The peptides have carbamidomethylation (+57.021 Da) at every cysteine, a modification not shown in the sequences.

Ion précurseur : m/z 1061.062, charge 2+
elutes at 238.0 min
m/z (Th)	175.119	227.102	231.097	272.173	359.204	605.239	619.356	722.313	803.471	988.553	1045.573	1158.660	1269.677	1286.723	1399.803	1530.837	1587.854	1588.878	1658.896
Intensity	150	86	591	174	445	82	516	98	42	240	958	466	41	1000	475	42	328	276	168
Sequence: VSFEAGMIQLGGQAIFLSPR, near certain, 99%
Mods: none | Molecular formula: C96H153N25O27S | Calculated mass: 2120.1088 Da | Bond coverage: 13 of 19 | Taxon: Pseudomonas putida
Ions assigned: y1 at 175.119 | y2 at 272.173 | y3 at 359.204 | y5 at 619.356 | b7 at 722.313 | y7 at 803.471 | y9 at 988.553 | y10 at 1045.573 | y11 at 1158.660 | y12-NH3 at 1269.677 | y12 at 1286.723 | y13 at 1399.803 | y14 at 1530.837 | y15 at 1587.854 | y16 at 1658.896

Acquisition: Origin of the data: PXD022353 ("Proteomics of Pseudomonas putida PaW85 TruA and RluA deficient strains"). Sample organism: Pseudomonas putida KT2440. Sample conditions: strain: PaW85 (KT2440 isogenic); material: whole cells; genotype: wild type; medium: M9 glucose + casamino acids; time: mid-log phase. Cleavage enzyme: trypsin. Acquisition was done on LTQ Orbitrap XL.